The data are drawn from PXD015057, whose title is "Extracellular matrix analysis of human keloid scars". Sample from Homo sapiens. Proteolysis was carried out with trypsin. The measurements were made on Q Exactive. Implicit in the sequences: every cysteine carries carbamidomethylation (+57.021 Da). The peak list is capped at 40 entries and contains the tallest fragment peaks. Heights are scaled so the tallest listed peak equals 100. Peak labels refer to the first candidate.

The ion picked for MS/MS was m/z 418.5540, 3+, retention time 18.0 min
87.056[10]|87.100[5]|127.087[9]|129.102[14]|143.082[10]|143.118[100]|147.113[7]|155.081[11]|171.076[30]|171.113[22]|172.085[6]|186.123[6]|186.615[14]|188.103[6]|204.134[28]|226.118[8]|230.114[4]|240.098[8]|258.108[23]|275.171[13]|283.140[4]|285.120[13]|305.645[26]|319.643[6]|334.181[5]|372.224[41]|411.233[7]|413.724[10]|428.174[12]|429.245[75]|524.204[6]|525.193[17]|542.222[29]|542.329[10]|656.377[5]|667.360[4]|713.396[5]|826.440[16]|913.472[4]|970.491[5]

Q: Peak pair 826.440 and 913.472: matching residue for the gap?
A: That is a gap of 87.032, so it matches serine (S) (residue mass 87.032).

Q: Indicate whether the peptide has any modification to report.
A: Yes, the peptide has oxidation on P3 and oxidation on P6.

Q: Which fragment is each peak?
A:
mz,ion
87.056,immonium N
127.087,int GP-CO
129.102,y1-H2O
143.082,int P[+15.9949]G-CO
143.118,a2
147.113,y1
155.081,int GP
171.076,int P[+15.9949]G
171.113,b2
186.123,y2-H2O
186.615,y4++
204.134,y2
226.118,int GPA
240.098,int P[+15.9949]GS-H2O
258.108,int P[+15.9949]GS
275.171,y3
283.140,int GPAG
285.120,int P[+15.9949]GN
372.224,y4
413.724,y9++
428.174,int P[+15.9949]GSP[+15.9949]G
429.245,y5
542.222,int P[+15.9949]GSP[+15.9949]GN
542.329,y6
656.377,y7
713.396,y8
826.440,y9
913.472,y10
970.491,y11

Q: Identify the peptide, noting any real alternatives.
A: GLP[+15.9949]GSP[+15.9949]GNIGPAGK [0.90]

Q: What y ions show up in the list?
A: y1, y2, y3, y4, y5, y6, y7, y8, y9, y10 and y11.

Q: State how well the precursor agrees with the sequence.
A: We calculate m/z 418.5543, so the error is -0.8 ppm.

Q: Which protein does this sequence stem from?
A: Collagen alpha-2(I) chain (COL1A2, P08123), residues 451 to 464.

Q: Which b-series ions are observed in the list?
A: b2.